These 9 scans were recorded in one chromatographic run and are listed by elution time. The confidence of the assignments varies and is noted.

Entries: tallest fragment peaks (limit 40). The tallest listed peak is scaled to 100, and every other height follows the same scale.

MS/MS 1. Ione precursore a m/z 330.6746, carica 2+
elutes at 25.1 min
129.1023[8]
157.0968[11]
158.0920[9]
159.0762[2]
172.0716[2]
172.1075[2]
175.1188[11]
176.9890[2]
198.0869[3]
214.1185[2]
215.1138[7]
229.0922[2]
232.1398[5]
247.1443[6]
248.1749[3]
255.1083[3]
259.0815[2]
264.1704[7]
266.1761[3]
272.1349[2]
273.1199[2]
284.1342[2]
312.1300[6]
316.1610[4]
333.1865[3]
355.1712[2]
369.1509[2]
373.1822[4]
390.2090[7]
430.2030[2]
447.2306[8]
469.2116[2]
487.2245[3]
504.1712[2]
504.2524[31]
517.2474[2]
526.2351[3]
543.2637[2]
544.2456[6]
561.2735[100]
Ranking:
1. VGGSANR: leaning, 70%
2. something else: doubtful, 30%
Identified fragments: 129.1023 -> a2 | 157.0968 -> b2 | 158.0920 -> y1-NH3 | 159.0762 -> int SA | 175.1188 -> y1 | 214.1185 -> b3 | 215.1138 -> y4-H2O^2+ | 255.1083 -> int SAN-H2O | 272.1349 -> y2-NH3 | 273.1199 -> int SAN | 430.2030 -> y4-NH3 | 447.2306 -> y4 | 487.2245 -> y5-NH3 | 504.2524 -> y5 | 543.2637 -> y6-H2O | 544.2456 -> y6-NH3 | 561.2735 -> y6

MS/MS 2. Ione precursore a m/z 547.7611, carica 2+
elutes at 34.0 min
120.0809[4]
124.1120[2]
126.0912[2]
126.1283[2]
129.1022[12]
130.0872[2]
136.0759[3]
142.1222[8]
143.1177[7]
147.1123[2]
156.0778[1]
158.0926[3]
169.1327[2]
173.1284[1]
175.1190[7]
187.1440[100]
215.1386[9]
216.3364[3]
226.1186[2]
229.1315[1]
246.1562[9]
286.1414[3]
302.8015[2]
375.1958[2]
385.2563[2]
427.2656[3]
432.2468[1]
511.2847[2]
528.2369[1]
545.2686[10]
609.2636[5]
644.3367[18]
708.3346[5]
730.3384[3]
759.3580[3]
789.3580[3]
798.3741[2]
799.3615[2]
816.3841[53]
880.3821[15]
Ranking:
1. TIGDVSM(+15.99)EAR: confident, 99%
Identified fragments: 158.0926 -> y1-NH3 | 175.1190 -> y1 | 187.1440 -> a2 | 215.1386 -> b2 | 229.1315 -> y2-NH3 | 246.1562 -> y2 | 286.1414 -> int IGD | 375.1958 -> y3 | 545.2686 -> y5-CH4SO | 609.2636 -> y5 | 644.3367 -> y6-CH4SO | 708.3346 -> y6 | 759.3580 -> y7-CH4SO | 816.3841 -> y8-CH4SO | 880.3821 -> y8

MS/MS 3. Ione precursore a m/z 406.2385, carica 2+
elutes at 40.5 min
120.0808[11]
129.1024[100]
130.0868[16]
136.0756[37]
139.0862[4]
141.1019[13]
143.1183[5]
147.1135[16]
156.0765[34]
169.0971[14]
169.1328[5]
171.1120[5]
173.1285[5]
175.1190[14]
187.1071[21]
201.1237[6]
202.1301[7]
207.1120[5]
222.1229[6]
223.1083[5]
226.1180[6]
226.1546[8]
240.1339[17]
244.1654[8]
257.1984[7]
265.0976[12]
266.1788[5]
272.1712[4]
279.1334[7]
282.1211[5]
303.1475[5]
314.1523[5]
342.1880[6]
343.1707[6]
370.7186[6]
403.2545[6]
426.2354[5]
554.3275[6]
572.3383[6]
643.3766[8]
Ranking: no peptide assigned

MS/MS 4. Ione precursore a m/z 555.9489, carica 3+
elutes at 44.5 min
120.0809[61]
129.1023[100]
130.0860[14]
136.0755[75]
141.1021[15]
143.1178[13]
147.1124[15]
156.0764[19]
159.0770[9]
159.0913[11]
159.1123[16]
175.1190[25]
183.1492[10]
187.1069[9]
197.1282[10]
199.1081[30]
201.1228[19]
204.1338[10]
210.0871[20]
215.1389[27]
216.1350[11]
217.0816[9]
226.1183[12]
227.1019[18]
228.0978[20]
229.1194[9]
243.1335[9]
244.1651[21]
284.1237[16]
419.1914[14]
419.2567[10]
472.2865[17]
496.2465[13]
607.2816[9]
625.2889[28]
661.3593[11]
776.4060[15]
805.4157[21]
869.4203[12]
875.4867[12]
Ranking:
1. ASSVPEGYVEDLSKGK: fairly confident, 90%
Identified fragments: 129.1023 -> y1-H2O | 130.0860 -> y1-NH3 | 136.0755 -> immonium Y | 147.1124 -> y1 | 159.0770 -> b2 | 187.1069 -> y2-NH3 | 204.1338 -> y2 | 228.0978 -> b3-H2O | 284.1237 -> int PEG | 419.2567 -> y4 | 776.4060 -> y7 | 875.4867 -> y8

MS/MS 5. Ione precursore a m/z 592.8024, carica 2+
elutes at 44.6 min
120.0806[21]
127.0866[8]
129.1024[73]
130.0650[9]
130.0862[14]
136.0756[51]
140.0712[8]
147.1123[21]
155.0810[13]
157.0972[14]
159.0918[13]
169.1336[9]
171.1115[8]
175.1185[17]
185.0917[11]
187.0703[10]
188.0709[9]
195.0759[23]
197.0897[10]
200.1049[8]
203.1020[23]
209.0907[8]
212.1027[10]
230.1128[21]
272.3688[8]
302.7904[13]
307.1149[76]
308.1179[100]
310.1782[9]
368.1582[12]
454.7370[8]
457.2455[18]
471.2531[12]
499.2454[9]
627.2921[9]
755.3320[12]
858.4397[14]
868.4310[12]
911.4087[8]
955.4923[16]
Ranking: unknown

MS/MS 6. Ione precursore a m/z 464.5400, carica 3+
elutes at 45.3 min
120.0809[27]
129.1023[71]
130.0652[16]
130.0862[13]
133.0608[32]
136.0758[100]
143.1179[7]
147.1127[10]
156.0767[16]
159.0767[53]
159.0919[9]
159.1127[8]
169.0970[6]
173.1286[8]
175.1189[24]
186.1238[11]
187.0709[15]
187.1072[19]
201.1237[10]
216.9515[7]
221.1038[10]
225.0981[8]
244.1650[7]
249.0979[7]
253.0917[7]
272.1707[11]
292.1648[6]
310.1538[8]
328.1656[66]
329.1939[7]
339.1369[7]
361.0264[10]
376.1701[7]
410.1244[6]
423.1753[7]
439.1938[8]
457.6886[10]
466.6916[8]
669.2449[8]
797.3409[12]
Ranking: no confident match

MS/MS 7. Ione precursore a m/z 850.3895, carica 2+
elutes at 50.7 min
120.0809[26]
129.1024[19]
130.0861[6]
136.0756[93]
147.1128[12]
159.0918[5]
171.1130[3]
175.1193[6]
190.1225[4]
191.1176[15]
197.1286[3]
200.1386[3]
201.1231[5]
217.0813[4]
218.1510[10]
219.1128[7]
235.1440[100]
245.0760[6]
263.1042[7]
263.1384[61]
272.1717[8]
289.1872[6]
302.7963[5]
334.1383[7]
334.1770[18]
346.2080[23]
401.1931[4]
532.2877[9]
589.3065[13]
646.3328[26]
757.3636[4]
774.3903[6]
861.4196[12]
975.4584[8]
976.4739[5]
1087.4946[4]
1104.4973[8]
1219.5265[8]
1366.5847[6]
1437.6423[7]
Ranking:
1. YVAFDENSQGGWGAAK: confident, 99%
Identified fragments: 120.0809 -> immonium F | 129.1024 -> y1-H2O | 130.0861 -> y1-NH3 | 136.0756 -> immonium Y | 147.1128 -> y1 | 159.0918 -> immonium W | 171.1130 -> int VA | 191.1176 -> int AF-CO | 200.1386 -> y2-H2O | 201.1231 -> y2-NH3 | 217.0813 -> int DE-CO | 218.1510 -> y2 | 219.1128 -> int AF | 235.1440 -> a2 | 245.0760 -> int DE | 263.1042 -> int FD | 263.1384 -> b2 | 289.1872 -> y3 | 334.1383 -> int AFD | 334.1770 -> b3 | 346.2080 -> y4 | 532.2877 -> y5 | 589.3065 -> y6 | 646.3328 -> y7 | 757.3636 -> y8-NH3 | 774.3903 -> y8 | 861.4196 -> y9 | 975.4584 -> y10 | 1087.4946 -> y11-NH3 | 1104.4973 -> y11 | 1219.5265 -> y12 | 1366.5847 -> y13 | 1437.6423 -> y14

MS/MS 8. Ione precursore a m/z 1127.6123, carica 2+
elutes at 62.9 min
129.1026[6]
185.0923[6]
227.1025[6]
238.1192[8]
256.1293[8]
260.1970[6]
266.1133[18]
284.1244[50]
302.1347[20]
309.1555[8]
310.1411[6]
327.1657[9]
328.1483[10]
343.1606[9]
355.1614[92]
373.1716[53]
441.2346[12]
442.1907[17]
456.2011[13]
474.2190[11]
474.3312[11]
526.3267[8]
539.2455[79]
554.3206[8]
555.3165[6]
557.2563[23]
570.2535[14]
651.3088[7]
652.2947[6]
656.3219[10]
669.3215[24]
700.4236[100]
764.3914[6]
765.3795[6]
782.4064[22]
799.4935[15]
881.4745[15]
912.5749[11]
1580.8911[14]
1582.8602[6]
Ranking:
1. (+42.01)-ASTATTVPTQDQVLVPETLLK: fairly confident, 90%
Identified fragments: 129.1026 -> y1-H2O | 227.1025 -> int PE | 260.1970 -> y2 | 284.1244 -> b3-H2O | 302.1347 -> b3 | 309.1555 -> int PTQ-H2O | 310.1411 -> int PET-H2O | 327.1657 -> int PTQ | 328.1483 -> int PET | 343.1606 -> int DQV | 355.1614 -> b4-H2O | 373.1716 -> b4 | 441.2346 -> int PETL | 442.1907 -> int PTQD | 474.2190 -> b5 | 474.3312 -> y4 | 554.3206 -> int PETLL | 557.2563 -> b6-H2O | 570.2535 -> int PTQDQ | 656.3219 -> b7-H2O | 669.3215 -> int PTQDQV | 700.4236 -> y6 | 799.4935 -> y7 | 912.5749 -> y8 | 1580.8911 -> y14

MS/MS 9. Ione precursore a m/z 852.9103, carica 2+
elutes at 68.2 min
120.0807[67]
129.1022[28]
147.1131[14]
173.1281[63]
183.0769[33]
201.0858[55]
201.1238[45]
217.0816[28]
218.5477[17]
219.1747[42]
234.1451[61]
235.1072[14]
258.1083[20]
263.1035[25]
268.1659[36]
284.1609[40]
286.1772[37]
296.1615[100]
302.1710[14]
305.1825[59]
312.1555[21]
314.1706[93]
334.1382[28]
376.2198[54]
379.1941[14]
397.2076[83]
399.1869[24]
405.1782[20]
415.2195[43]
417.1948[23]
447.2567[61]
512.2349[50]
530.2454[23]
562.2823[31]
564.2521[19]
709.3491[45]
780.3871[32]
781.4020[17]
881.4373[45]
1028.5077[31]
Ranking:
1. (+42.01)-ASLTDFFTAFDAAASK: confident, 99%
Identified fragments: 120.0807 -> immonium F | 129.1022 -> y1-H2O | 147.1131 -> y1 | 173.1281 -> int SL-CO | 183.0769 -> b2-H2O | 201.0858 -> b2 | 201.1238 -> int SL | 217.0816 -> int TD | 234.1451 -> y2 | 235.1072 -> int DF-CO | 258.1083 -> int DAA | 263.1035 -> int DF | 284.1609 -> int SLT-H2O | 286.1772 -> a3 | 296.1615 -> b3-H2O | 302.1710 -> int SLT | 305.1825 -> y3 | 314.1706 -> b3 | 334.1382 -> int AFD | 376.2198 -> y4 | 397.2076 -> b4-H2O | 405.1782 -> int AFDA | 415.2195 -> b4 | 447.2567 -> y5 | 512.2349 -> b5-H2O | 530.2454 -> b5 | 562.2823 -> y6 | 709.3491 -> y7 | 780.3871 -> y8 | 881.4373 -> y9 | 1028.5077 -> y10

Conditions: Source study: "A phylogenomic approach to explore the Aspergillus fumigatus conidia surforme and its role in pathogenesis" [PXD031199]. Experimental condition: material: conidial surface peptides (trypsin shaving); medium: potato dextrose agar. The digest was prepared with trypsin. The instrument used was Q Exactive HF.